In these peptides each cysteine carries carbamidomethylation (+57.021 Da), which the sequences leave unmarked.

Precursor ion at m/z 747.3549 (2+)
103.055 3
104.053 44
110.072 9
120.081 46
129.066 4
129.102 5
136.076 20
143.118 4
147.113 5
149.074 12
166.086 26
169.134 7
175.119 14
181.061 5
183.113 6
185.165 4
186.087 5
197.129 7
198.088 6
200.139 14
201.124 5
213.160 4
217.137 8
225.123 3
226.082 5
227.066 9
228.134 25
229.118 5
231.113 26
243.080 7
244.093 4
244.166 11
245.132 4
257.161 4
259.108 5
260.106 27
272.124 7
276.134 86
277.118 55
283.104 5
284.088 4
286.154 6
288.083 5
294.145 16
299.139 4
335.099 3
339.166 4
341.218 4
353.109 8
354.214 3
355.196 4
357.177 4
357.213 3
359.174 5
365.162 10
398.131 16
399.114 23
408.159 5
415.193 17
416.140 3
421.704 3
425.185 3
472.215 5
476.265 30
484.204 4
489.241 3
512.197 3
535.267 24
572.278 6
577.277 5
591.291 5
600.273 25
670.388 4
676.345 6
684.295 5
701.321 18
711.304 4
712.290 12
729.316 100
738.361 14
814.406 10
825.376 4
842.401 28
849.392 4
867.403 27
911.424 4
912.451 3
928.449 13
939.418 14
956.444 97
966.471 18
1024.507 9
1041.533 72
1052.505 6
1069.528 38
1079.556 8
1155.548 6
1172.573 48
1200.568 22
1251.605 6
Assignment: REEGQEINLMQF (very high)
Mods: none; Molecular formula: C63H100N18O22S; Theoretical neutral mass: 1492.6980 Da; Precursor mass error: -1.9 ppm; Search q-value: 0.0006; Stretches of unproven order: R1-E2
Peak assignments: 104.053 = M immonium, 120.081 = F immonium, 166.086 = y1, 186.087 = internal GQ, 200.139 = internal IN-CO, 217.137 = internal LM-CO, 228.134 = internal IN, 245.132 = internal LM, 260.106 = internal MQ, 276.134 = y2-H2O, 277.118 = y2-NH3, 286.154 = b2, 294.145 = y2, 339.166 = internal EIN-H2O, 341.218 = internal INL, 357.177 = internal EIN, 359.174 = internal NLM, 365.162 = b6++, 408.159 = y3-NH3, 415.193 = b3, 421.704 = b7++, 425.185 = y3, 472.215 = b4, 535.267 = b9++, 572.278 = a5, 600.273 = b5, 701.321 = a6, 711.304 = b6-H2O, 712.290 = b6-NH3, 729.316 = b6, 814.406 = a7, 825.376 = b7-NH3, 842.401 = b7, 928.449 = a8, 939.418 = b8-NH3, 956.444 = b8, 1041.533 = a9, 1052.505 = b9-NH3, 1069.528 = b9, 1172.573 = a10, 1200.568 = b10

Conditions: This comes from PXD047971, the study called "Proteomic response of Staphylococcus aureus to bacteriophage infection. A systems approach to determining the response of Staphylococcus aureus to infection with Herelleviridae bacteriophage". The sample is from Staphylococcus aureus. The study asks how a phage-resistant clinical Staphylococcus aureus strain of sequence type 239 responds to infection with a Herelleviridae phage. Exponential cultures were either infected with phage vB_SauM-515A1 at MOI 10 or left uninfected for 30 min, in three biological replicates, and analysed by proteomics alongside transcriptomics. Sample conditions: strain: SA191REV (sequence type 239); material: cells; medium: LB. For digestion, trypsin was used. Source instrument: Q Exactive HF.